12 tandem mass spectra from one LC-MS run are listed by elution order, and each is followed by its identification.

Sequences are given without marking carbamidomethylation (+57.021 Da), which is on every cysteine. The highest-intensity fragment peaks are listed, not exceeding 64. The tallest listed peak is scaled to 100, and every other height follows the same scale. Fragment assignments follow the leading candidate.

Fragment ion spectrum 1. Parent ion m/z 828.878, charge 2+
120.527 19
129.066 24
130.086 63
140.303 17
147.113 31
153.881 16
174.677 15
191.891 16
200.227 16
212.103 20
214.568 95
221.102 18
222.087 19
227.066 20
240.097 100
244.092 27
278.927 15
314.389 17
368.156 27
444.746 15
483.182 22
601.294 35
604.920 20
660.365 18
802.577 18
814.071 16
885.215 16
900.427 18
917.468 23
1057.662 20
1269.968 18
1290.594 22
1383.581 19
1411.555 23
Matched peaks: y1 +K 147.113 | y5 660.365 | y7 +QE 917.468 | b2 +(pyro)-QQ 240.097 | b3 +Q 368.156 | b4 +D 483.182 | y1-NH3 130.086 | b2-H2O 222.087 | a2 212.103 | QD internal 244.092
Suggested sequence: (pyro)-QQQDQEQEREEVK
Conf.: 99%
Also possible: -
Protein's organism: Saccharomyces cerevisiae
Residues the ladder does not order: Q1-Q2, Q5-E6, Q7-E8, R9-V12

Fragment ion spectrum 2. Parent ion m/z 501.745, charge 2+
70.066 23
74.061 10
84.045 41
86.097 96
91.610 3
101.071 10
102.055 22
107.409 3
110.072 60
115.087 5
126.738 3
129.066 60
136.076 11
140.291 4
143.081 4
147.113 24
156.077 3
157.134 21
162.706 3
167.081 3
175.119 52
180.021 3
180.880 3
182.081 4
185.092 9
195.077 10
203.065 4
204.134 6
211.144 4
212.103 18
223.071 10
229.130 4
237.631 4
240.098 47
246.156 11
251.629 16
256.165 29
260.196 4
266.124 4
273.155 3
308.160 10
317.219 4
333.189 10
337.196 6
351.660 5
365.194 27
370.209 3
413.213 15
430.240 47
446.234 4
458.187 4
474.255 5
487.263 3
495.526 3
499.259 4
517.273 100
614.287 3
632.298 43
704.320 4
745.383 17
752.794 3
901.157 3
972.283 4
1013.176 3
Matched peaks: y1 +R 175.119 | y2 +A 246.156 | y3 +S 333.189 | y4 +P 430.240 | y5 +S 517.273 | y6 +D 632.298 | y7 +L 745.383 | y2-NH3 229.130 | y4-NH3 413.213 | y5-H2O 499.259 | y6-H2O 614.287 | b2-H2O 240.098 | a1 102.055 | SP-H2O internal 167.081 | SP internal 185.092 | DS internal 203.065 | P immonium 70.066 | E-H2O immonium 84.045 | L/I immonium 86.097 | Q immonium 101.071
Suggested sequence: EQLDSPSAR
Conf.: 99%
Also possible: -
Protein's organism: Saccharomyces cerevisiae
Residues the ladder does not order: E1-Q2

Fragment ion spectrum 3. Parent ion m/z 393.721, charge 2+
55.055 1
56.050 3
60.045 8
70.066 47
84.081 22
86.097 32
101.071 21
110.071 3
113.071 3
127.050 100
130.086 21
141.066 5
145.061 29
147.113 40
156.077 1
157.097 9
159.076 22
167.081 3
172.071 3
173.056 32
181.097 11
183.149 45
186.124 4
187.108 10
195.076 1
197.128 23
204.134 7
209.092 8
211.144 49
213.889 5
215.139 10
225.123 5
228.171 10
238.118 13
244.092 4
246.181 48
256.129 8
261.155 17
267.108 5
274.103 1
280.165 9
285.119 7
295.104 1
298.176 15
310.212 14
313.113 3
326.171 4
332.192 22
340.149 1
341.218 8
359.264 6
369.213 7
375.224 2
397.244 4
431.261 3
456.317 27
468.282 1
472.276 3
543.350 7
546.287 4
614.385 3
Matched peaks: y1 +K 147.113 | y2 +V 246.181 | y3 +I 359.264 | y4 +P 456.317 | y5 +S 543.350 | y6 +A 614.385 | b2 +GD 173.056 | b3 +A 244.092 | y1-NH3 130.086 | y2-H2O 228.171 | b4-H2O 313.113 | a2 145.061 | ASP-H2O internal 238.118 | ASP internal 256.129 | DAS internal 274.103 | SPI-H2O internal 280.165 | SPI internal 298.176 | PIV internal 310.212 | ASPI internal 369.213 | SPIV internal 397.244 | S immonium 60.045 | P immonium 70.066 | K-NH3 immonium 84.081 | L/I immonium 86.097
Suggested sequence: GDASPIVK
Conf.: 99%
Also possible: -
Protein's organism: Saccharomyces cerevisiae
Residues the ladder does not order: G1-D2

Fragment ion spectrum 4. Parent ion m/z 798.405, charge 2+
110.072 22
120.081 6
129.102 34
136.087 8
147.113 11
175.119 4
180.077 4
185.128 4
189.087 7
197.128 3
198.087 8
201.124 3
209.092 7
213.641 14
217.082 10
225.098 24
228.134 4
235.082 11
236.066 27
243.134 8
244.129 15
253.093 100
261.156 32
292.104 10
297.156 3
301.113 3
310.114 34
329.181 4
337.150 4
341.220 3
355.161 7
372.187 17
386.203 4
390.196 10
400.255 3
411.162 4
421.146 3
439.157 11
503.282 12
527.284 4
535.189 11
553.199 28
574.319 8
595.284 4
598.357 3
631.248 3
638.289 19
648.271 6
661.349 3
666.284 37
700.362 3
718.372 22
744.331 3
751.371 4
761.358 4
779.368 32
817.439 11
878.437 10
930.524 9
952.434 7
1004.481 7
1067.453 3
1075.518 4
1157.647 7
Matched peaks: y1 +K 147.113 | y2 +N 261.156 | y3 +E 390.196 | y4 +L 503.282 | y5 +A 574.319 | y6 +S 661.349 | y7 +G 718.372 | y8 +V 817.439 | y9 +I 930.524 | y12 +GGI 1157.647 | b2 +DH 253.093 | b3 +G 310.114 | b4 +E 439.157 | b6 +GG 553.199 | b7 +I 666.284 | b8 +I 779.368 | b9 +V 878.437 | y1-H2O 129.102 | y2-NH3 244.129 | y3-H2O 372.187 | y7-H2O 700.362 | b2-H2O 235.082 | b3-H2O 292.104 | b4-H2O 421.146 | b6-H2O 535.189 | b7-H2O 648.271 | b8-H2O 761.358 | b11-H2O 1004.481 | b12-H2O 1075.518 | a2 225.098 | a4 411.162 | a7 638.289 | a8 751.371 | AL internal 185.128 | GGI internal 228.134 | LE internal 243.134 | GEGG internal 301.113 | GSAL internal 329.181 | GGII internal 341.220 | H immonium 110.072
Suggested sequence: DHGEGGIIVGSALENK
Conf.: 99%
Also possible: -
Protein's organism: Saccharomyces cerevisiae
Residues the ladder does not order: D1-H2

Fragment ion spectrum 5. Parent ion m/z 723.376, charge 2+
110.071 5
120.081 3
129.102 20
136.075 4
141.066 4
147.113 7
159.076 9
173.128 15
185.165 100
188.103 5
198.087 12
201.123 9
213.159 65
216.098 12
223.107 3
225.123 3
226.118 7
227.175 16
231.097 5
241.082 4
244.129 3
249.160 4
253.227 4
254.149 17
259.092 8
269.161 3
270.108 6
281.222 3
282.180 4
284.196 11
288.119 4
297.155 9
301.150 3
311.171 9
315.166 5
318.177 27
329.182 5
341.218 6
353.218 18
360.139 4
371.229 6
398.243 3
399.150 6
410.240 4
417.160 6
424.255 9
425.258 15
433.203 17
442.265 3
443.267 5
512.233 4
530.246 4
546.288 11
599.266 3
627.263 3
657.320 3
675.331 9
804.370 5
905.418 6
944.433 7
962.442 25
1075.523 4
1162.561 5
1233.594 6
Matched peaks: y1 +K 147.113 | y3 +GN 318.177 | y4 +D 433.203 | y5 +L 546.288 | y6 +E 675.331 | y7 +E 804.370 | y8 +T 905.418 | y9 +G 962.442 | y10 +I 1075.523 | y11 +S 1162.561 | y12 +A 1233.594 | b2 +VI 213.159 | b3 +A 284.196 | b4 +S 371.229 | y1-H2O 129.102 | y2-NH3 244.129 | y3-NH3 301.150 | y6-H2O 657.320 | y9-H2O 944.433 | b4-H2O 353.218 | a2 185.165 | AS-H2O internal 141.066 | AS internal 159.076 | SI-CO internal 173.128 | SI internal 201.123 | TE internal 231.097 | EE-H2O internal 241.082 | EE internal 259.092 | GTE-H2O internal 270.108 | GTE internal 288.119 | ASIG internal 329.182 | TEE internal 360.139 | GTEE internal 417.160
Suggested sequence: VIASIGTEELDGNK
Conf.: 99%
Also possible: -
Protein's organism: Saccharomyces cerevisiae
Residues the ladder does not order: V1-I2, G12-N13

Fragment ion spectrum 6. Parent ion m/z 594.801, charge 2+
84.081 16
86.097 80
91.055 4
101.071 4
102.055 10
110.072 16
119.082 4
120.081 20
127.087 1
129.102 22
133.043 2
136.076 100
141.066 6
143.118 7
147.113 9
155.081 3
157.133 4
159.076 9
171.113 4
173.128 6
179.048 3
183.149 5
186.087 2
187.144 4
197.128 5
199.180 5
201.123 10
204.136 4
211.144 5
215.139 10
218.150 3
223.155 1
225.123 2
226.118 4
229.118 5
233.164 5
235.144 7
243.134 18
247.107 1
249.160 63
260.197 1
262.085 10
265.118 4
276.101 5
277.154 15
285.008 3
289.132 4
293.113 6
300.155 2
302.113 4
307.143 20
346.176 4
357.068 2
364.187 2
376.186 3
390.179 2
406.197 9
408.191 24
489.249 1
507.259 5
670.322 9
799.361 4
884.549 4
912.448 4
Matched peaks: y1 +K 147.113 | y2 +C 307.143 | y3 +T 408.191 | y4 +V 507.259 | y5 +Y 670.322 | y6 +E 799.361 | y7 +L 912.448 | b2 +YI 277.154 | y1-H2O 129.102 | y2-H2O 289.132 | y3-H2O 390.179 | y4-H2O 489.249 | a2 249.160 | VT-CO internal 173.128 | VT internal 201.123 | LE-CO internal 215.139 | LE-H2O internal 225.123 | LE internal 243.134 | TC internal 262.085 | EY-CO internal 265.118 | EY internal 293.113 | YVT-H2O internal 346.176 | YVT internal 364.187 | LEY internal 406.197 | K-NH3 immonium 84.081 | L/I immonium 86.097 | E immonium 102.055 | C(cam) immonium 133.043 | Y immonium 136.076
Suggested sequence: YILEYVTCK
Conf.: 99%
Also possible: -
Protein's organism: Saccharomyces cerevisiae
Residues the ladder does not order: Y1-I2

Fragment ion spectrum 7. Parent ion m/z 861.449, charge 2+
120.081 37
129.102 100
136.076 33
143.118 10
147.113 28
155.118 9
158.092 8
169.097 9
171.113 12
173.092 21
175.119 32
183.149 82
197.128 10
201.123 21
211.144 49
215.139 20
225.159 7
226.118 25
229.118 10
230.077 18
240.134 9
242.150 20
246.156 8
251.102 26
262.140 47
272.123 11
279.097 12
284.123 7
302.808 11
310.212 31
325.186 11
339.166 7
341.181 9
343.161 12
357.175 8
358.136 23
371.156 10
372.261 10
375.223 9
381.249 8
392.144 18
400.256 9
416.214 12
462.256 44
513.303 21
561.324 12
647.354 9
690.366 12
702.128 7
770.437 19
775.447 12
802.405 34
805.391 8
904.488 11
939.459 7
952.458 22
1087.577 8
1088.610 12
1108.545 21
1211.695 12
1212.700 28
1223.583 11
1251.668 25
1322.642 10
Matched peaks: y1 +K 147.113 | y2 +D 262.140 | y3 +L 375.223 | y4 +S 462.256 | y5 +V 561.324 | y6 +E 690.366 | y7 +D 805.391 | y8 +F 952.458 | y10 +GV 1108.545 | y11 +D 1223.583 | y12 +V 1322.642 | b4 400.256 | b8 770.437 | y1-H2O 129.102 | a4 372.261 | VDG internal 272.123 | FDE internal 392.144 | F immonium 120.081
Suggested sequence: KTAVVDGVFDEVSLDK
Conf.: 99%
Also possible: -
Protein's organism: Saccharomyces cerevisiae
Residues the ladder does not order: K1-V4, G7-V8

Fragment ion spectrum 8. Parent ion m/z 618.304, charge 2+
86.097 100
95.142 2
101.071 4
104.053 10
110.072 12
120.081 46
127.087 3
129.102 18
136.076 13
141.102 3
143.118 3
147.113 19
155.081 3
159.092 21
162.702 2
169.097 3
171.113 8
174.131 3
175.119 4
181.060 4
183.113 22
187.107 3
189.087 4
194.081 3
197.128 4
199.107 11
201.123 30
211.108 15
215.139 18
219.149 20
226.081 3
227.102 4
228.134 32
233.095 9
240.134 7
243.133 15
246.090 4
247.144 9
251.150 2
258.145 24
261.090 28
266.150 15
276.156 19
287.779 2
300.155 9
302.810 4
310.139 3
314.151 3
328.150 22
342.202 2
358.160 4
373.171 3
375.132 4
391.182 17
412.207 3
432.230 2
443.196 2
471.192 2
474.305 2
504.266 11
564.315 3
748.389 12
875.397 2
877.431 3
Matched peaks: y1 +K 147.113 | y2 +E 276.156 | y3 +D 391.182 | y4 +L 504.266 | y6 +ML 748.389 | y7 +E 877.431 | b2 +LN 228.134 | y1-H2O 129.102 | y2-H2O 258.145 | y3-H2O 373.171 | b2-NH3 211.108 | b4-NH3 471.192 | LLD internal 342.202 | LDE internal 358.160 | NME internal 375.132 | L/I immonium 86.097 | M immonium 104.053
Suggested sequence: LNMEMLLDEK
Conf.: 99%
Also possible: -
Protein's organism: Saccharomyces cerevisiae
Residues the ladder does not order: L1-N2, M5-L6

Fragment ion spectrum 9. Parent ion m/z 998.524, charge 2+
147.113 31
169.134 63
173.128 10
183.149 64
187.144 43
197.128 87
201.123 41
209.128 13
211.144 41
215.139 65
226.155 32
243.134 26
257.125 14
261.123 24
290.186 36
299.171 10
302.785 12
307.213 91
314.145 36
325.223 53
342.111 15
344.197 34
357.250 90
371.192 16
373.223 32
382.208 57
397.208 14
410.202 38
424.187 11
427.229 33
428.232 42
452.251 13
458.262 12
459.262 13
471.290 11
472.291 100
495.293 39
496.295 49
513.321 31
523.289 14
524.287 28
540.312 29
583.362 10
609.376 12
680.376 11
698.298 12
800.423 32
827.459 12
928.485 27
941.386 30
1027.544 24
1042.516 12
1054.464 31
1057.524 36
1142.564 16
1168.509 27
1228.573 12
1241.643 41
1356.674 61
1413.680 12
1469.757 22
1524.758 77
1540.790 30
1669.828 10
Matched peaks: y1 +K 147.113 | y3 +PL 357.250 | y4 +N 471.290 | y7 +ENL 827.459 | y9 +AE 1027.544 | y10 +D 1142.564 | y14 1524.758 | b2 +KP 226.155 | b3 +V 325.223 | b4 +F 472.291 | b2-NH3 209.128 | b3-H2O 307.213 | PVF internal 344.197
Suggested sequence: KPVFPGIDDAEENLNPLK
Conf.: 98%
Also possible: -
Protein's organism: Saccharomyces cerevisiae
Residues the ladder does not order: K1-P2, P5-D8, A10-E11, E12-L14, P16-L17

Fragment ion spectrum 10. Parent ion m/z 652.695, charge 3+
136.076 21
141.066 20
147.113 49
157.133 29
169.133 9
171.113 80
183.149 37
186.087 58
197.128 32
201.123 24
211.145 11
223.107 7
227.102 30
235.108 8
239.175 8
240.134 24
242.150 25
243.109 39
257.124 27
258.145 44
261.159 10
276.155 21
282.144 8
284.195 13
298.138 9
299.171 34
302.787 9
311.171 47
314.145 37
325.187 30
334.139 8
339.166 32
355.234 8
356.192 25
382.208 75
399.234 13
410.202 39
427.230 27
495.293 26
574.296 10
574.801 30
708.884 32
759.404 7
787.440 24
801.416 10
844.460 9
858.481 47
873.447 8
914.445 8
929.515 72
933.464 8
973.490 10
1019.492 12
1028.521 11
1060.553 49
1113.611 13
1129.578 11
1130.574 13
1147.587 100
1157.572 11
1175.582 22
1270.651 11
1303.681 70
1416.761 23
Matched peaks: y1 +K 147.113 | y2 +E 276.155 | y8 787.440 | y9 +A 858.481 | y10 +A 929.515 | y11 +M 1060.553 | y12 +S 1147.587 | y12(2+) 574.296 | y14 +GV 1303.681 | y15 +L 1416.761 | y15(2+) 708.884 | b2 +LG 171.113 | b3 +A 242.150 | b4 +N 356.192 | b5 +A 427.230 | y2-H2O 258.145 | y12-H2O 1129.578 | b4-NH3 339.166 | b5-NH3 410.202 | a5 399.234 | AN internal 186.087 | GAN internal 243.109 | ANA internal 257.124 | ILG internal 284.195 | NAI internal 299.171 | GANA internal 314.145 | AILG internal 355.234 | y12-H2O isotope 1130.574
Suggested sequence: LGANAILGVSMAAARAAAAEK
Conf.: 99%
Also possible: -
Protein's organism: Saccharomyces cerevisiae
Residues the ladder does not order: L1-G2, G8-V9, A14-A19

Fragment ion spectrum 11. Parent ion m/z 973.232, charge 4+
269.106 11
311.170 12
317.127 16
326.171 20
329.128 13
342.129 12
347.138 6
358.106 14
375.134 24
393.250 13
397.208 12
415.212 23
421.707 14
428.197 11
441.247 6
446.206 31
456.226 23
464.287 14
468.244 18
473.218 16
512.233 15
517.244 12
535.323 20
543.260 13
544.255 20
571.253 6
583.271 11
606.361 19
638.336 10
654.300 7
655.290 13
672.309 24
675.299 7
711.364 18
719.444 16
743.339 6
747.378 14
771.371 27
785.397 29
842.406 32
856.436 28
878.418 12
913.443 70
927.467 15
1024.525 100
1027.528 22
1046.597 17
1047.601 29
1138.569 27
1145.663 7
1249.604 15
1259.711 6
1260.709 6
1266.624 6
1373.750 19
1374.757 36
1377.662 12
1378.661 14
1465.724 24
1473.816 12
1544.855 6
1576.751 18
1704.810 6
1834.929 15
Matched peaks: y3 +HMK 415.212 | y4 +E 544.255 | y6 +LQ 785.397 | y7 +A 856.436 | y8 +A 927.467 | y9 +P 1024.525 | y10 +N 1138.569 | y11 +Q 1266.624 | y13 +AQ 1465.724 | y16 +LQQ 1834.929 | b4 446.206 | b5 +P 543.260 | b6 +E 672.309 | b7 +V 771.371 | b8 +A 842.406 | b8(2+) 421.707 | b9 +A 913.443 | y5-NH3 655.290 | y11-NH3 1249.604 | y12-NH3 1377.662 | y14-NH3 1576.751 | y15-NH3 1704.810 | b4-H2O 428.197 | HM internal 269.106 | PEV internal 326.171 | MQS-H2O internal 329.128 | DPE internal 342.129 | MQS internal 347.138 | MQD internal 375.134 | PEVA internal 397.208 | LQQA internal 441.247 | PVMQ internal 456.226 | PEVAA internal 468.244 | y12-NH3 isotope 1378.661
Suggested sequence: AMKDPEVAAIMQDPVMQSILQQAQQNPAALQEHMK
Conf.: 90%
Also possible: -
Protein's organism: Saccharomyces cerevisiae
Residues the ladder does not order: A1-D4, I10-I19, L20-Q22, A23-Q24, L30-Q31, H33-K35

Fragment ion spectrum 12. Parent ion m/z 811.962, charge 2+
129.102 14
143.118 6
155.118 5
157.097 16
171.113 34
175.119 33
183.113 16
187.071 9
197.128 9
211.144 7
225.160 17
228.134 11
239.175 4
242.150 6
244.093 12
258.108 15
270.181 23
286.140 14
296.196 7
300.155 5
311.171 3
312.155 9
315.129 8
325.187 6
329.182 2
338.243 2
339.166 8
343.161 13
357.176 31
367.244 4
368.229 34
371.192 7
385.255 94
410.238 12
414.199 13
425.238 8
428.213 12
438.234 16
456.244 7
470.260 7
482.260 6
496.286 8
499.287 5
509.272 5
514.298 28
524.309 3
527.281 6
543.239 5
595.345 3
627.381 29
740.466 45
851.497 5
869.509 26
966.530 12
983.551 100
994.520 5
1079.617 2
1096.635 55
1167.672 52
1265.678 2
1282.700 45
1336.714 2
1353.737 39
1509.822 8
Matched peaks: y1 +R 175.119 | y3 +PI 385.255 | y4 +E 514.298 | y5 +L 627.381 | y6 +L 740.466 | y7 +E 869.509 | y8 +N 983.551 | y9 +I 1096.635 | y10 +A 1167.672 | y11 +D 1282.700 | y12 +A 1353.737 | y14 +GV 1509.822 | b2 +IG 171.113 | b3 +V 270.181 | b5 +AD 456.244 | b6 +A 527.281 | y3-H2O 367.244 | y3-NH3 368.229 | y4-H2O 496.286 | y7-H2O 851.497 | y8-NH3 966.530 | y9-NH3 1079.617 | y11-NH3 1265.678 | y12-NH3 1336.714 | b5-H2O 438.234 | b6-H2O 509.272 | a2 143.118 | a6 499.287 | GV-CO internal 129.102 | GV internal 157.097 | AD internal 187.071 | PI internal 211.144 | IN internal 228.134 | NE internal 244.093 | ADA internal 258.108 | VAD internal 286.140 | DAI internal 300.155 | INE-H2O internal 339.166 | GVAD internal 343.161 | INE internal 357.176 | ADAI internal 371.192 | DAIN internal 414.199 | AINE internal 428.213 | INEL internal 470.260
Suggested sequence: IGVADAINELLEPIR
Conf.: 99%
Also possible: -
Protein's organism: Saccharomyces cerevisiae
Residues the ladder does not order: P13-I14

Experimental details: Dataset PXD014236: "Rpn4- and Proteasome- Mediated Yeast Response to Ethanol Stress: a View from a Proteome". Organism of origin: Saccharomyces cerevisiae. The protease used was trypsin. Recorded on Q Exactive HF.